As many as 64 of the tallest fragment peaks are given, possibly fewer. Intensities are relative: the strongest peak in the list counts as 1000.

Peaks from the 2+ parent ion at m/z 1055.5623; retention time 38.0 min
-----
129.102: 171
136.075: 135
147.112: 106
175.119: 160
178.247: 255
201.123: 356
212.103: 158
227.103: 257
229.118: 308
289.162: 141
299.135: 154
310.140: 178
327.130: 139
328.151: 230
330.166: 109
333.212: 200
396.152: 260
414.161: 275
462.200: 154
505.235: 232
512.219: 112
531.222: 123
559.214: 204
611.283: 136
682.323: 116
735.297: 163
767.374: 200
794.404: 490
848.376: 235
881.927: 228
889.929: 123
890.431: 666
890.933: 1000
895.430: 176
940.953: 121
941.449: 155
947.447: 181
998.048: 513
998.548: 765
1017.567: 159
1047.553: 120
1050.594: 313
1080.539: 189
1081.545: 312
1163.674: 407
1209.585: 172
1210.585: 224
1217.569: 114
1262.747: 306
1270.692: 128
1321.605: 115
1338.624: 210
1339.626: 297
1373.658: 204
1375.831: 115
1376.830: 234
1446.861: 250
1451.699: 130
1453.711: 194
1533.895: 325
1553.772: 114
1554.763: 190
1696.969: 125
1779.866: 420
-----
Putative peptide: DPNSYSALVLKGQFESVKK
Confidence: 0.99
Modified residues: none
Chemical formula: C95H152N24O30
Theoretical neutral mass: 2109.1106 Da
Explained intensity: 35%
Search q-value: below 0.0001
Neutral mass: 2109.110 Da
Stretches of unproven order: P2-N3, K11-K18
Identified fragments: 147.112 -> y1, 1050.594 -> y9, 1163.674 -> y10, 1262.747 -> y11, 1375.831 -> y12, 1446.861 -> y13, 1533.895 -> y14, 1696.969 -> y15, 998.048 -> y18^2+, 327.130 -> b3, 414.161 -> b4, 735.297 -> b7, 848.376 -> b8, 947.447 -> b9, 129.102 -> y1-H2O, 396.152 -> b4-H2O, 559.214 -> b5-H2O, 299.135 -> a3, 462.200 -> internal-PNSY, 136.075 -> imm(Y), 998.548 -> y18^2+ 13C
Probably co-isolated: DLTPETLEEGKQYVSENR, 2+, precursor 1054.51. Ions: 175.119 -> y1, 229.118 -> b2, 289.162 -> y2, 330.166 -> b3, 505.235 -> y4, 895.430 -> y7, 1080.539 -> y9, 1209.585 -> y10, 1338.624 -> y11

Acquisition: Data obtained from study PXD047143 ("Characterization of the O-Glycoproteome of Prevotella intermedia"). Origin (species): Prevotella intermedia ATCC 25611 = DSM 20706. The sample: strain: ATCC 25611. The proteins were cleaved with trypsin. Spectrometer: Orbitrap Fusion Lumos.